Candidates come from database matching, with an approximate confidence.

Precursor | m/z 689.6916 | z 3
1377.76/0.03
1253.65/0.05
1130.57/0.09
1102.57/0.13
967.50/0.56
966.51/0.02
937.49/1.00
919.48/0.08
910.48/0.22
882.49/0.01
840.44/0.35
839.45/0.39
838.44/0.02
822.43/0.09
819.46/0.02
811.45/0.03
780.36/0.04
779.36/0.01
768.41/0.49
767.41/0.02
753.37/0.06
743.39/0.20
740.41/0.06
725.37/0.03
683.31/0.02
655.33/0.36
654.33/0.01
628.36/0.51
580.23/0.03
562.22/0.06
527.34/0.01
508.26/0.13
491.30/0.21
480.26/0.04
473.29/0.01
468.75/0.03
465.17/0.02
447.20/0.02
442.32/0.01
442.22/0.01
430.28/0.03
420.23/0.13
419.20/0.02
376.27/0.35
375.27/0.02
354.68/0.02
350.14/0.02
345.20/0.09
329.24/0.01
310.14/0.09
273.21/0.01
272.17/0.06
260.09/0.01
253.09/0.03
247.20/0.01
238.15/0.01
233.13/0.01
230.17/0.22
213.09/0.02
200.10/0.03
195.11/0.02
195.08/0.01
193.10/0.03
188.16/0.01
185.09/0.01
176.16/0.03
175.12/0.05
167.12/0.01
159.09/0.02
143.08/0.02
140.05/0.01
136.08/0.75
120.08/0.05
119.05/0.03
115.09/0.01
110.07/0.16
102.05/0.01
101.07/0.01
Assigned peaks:
376.27	y(1)
491.30	y(2)
628.36	y(3)
743.39	y(4)
840.44	y(5)
937.49	y(6)
345.20	b(1)
508.26	b(2)
655.33	b(3)
768.41	b(4)
839.45	b(5)
910.48	b(6)
967.50	b(7)
1130.57	b(8)
473.29	y(2)-H2O
725.37	y(4)-H2O
822.43	y(5)-H2O
919.48	y(6)-H2O
480.26	a(2)
740.41	a(4)
811.45	a(5)
882.49	a(6)
1102.57	a(8)
115.09	int. AA-CO
143.08	int. AA
167.12	int. PP-CO
185.09	int. PD-CO
195.11	int. PP
200.10	int. AAG
213.09	int. PD
253.09	int. DH
310.14	int. PPD
350.14	int. PDH
447.20	int. PPDH
465.17	int. PDHD
562.22	int. PPDHD
110.07	imm. H
120.08	imm. F
136.08	imm. Y
230.17	cleaved tag
Assignment: (+229.16)-DYFLAAGYPPDHDK(+229.16) 0.99
PTMs: a TMT 6/10/11-plex tag on the N-terminus and a TMT 6/10/11-plex tag on K14; Calculated mass: 2066.0515 Da; Intensity explained: 88%; Cleavages seen: 13 of 13; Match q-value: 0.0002; Observed mass: 2066.053 Da

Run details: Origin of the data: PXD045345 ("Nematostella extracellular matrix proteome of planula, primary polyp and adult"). Organism: Nematostella vectensis. Mesoglea decellularized with N-lauryl-sarcosinate and water washes; proteins solubilized in 1 M DTT at 90 °C, TCA precipitated, SP3 trypsin digestion, TMT10plex labelling pooled as TMT9plex, offline high pH RP fractionation, LC-MS/MS on Q Exactive. Conditions of this sample: material: decellularized mesoglea (extracellular matrix). Proteins were digested with trypsin. Note that the instrument was Q Exactive.